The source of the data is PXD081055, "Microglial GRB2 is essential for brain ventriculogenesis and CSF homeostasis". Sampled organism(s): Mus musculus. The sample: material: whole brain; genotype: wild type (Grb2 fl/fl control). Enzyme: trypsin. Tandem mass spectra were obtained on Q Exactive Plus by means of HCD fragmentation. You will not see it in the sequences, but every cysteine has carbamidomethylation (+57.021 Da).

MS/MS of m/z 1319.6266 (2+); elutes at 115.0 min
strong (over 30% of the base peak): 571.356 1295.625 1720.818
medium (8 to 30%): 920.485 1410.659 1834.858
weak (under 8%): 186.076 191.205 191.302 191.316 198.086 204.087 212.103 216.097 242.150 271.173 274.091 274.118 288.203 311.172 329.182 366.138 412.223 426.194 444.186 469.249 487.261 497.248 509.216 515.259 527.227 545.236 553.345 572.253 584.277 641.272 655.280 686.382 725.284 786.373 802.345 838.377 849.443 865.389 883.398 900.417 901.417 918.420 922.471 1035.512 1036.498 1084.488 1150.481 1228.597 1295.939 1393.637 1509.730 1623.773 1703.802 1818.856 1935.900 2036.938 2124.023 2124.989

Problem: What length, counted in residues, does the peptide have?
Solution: Number of residues: 23.

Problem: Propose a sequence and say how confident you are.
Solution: IQSWSTTNPNVDPYDAYDPSVLR (confident, 99%)

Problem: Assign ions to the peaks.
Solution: 288.203 (y2 +LR); 571.356 (y5 +PSV); 686.382 (y6 +D); 849.443 (y7 +Y); 920.485 (y8 +A); 1035.512 (y9 +D); 1295.625 (y11 +PY); 1410.659 (y12 +D); 1509.730 (y13 +V); 1623.773 (y14 +N); 1720.818 (y15 +P); 1834.858 (y16 +N); 1935.900 (y17 +T); 2036.938 (y18 +T); 242.150 (b2 +IQ); 329.182 (b3 +S); 515.259 (b4 +W); 918.420 (b8); 1228.597 (b11 +PNV); 271.173 (y2-NH3); 553.345 (y5-H2O); 1393.637 (y12-NH3); 1703.802 (y15-NH3); 311.172 (b3-H2O); 497.248 (b4-H2O); 584.277 (b5-H2O); 786.373 (b7-H2O); 900.417 (b8-H2O); 198.086 (int. QS-H2O); 212.103 (int. NP); 216.097 (int. QS); 274.118 (int. SW)

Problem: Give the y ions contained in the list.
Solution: y2, y5, y6, y7, y8, y9, y11, y12, y13, y14, y15, y16, y17 and y18.

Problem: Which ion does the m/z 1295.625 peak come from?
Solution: At m/z 1295.625: y11, corresponding to the last 11 residues (PYDAYDPSVLR), charge 1+.